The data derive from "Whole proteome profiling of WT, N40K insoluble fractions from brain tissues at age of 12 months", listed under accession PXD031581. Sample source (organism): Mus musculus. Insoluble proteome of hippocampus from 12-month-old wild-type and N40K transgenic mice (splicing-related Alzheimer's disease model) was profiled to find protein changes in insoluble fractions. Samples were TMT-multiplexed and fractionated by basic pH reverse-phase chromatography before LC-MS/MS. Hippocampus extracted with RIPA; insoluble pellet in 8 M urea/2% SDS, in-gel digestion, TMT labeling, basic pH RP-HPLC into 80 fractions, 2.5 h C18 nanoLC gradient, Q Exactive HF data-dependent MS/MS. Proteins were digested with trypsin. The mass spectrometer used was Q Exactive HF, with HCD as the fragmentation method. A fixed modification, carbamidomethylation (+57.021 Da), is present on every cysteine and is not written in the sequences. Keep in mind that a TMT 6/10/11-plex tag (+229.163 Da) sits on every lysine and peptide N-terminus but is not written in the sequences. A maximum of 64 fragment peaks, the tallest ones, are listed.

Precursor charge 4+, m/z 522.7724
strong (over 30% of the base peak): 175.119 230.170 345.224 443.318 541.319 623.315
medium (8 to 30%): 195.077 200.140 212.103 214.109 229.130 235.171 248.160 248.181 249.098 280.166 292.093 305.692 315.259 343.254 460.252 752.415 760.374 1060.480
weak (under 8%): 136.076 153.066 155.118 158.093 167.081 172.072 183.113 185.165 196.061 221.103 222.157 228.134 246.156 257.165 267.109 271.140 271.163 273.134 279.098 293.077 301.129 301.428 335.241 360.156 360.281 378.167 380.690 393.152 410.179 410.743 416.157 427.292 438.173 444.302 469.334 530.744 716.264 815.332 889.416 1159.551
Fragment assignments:
541.32 → b3-CH4SO+
623.32 → y5+
345.22 → y3+
230.17 → tag ion
175.12 → y1+
460.25 → y4+
760.37 → y6+
343.25 → b1+
315.26 → a1+
752.42 → b5-CH4SO+
1060.48 → y9+
229.13 → y2-NH3+
158.09 → y1-NH3+
246.16 → y2+
380.69 → y6++
530.74 → y9++
438.17 → internal GNEH
136.08 → immonium Y
416.16 → internal HYD
1159.55 → y10+
889.42 → y7+
271.14 → internal VGN
378.17 → internal YDV
Candidate: IM(ox)DPNIVGNEHYDVAR
Conf.: leaning
Lower-ranked matches: IMDP(ox)NIVGNEHYDVAR [doubtful]
Same sequence; the site is what is uncertain.
Taxon: Mus musculus